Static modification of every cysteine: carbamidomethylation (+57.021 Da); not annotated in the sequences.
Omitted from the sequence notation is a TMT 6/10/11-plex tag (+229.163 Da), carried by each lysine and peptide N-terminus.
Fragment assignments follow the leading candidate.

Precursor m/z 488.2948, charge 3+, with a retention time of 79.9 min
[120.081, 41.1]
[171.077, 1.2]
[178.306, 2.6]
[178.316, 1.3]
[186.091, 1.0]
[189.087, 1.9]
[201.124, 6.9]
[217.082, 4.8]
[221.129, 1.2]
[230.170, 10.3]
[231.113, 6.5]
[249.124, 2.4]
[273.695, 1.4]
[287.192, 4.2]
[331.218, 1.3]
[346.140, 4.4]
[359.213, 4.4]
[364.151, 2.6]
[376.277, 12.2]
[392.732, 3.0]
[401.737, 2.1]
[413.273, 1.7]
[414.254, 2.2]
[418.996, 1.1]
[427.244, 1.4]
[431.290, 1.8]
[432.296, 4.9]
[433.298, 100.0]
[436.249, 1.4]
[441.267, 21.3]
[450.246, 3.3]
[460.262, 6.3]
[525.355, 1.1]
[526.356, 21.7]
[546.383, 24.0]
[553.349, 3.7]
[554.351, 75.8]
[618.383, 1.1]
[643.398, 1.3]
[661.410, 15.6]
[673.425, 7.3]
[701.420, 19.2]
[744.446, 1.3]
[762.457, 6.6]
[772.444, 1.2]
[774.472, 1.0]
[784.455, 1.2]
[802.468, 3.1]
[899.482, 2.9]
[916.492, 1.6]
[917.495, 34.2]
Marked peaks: y1 +K at 376.277; y2 +G at 433.298; y3 +I at 546.383; y3 2+ at 273.695; y4 +D at 661.410; y5 +T at 762.457; b1 +G at 287.192; b3 +PG at 441.267; b4 +L at 554.351; b5 +F at 701.420; b6 +T at 802.468; b7 +D at 917.495; y4-H2O at 643.398; y5-H2O at 744.446; b6-H2O at 784.455; b7-H2O at 899.482; a3 at 413.273; a4 at 526.356; a5 at 673.425; a6 at 774.472; internal TD-CO at 189.087; internal TD at 217.082; internal FT-CO at 221.129; internal FT-H2O at 231.113; internal FT at 249.124; internal FTD-H2O at 346.140; internal FTD at 364.151; imm F at 120.081; cleaved tag at 230.170
Proposed peptides:
#1 GPGLFTDIGK [0.99]
Matched intensity: 89%
Bonds covered: 8 of 9
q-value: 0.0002

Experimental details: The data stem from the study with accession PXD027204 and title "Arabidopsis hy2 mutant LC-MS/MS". Derived from Arabidopsis thaliana. Recorded for this sample: strain: Col-4; material: seedlings; genotype: wild type; medium: half-strength Murashige and Skoog, 1% sucrose, agar; fraction: 5. Cleaved with trypsin. Fragmentation: HCD; instrument: Orbitrap Fusion Lumos.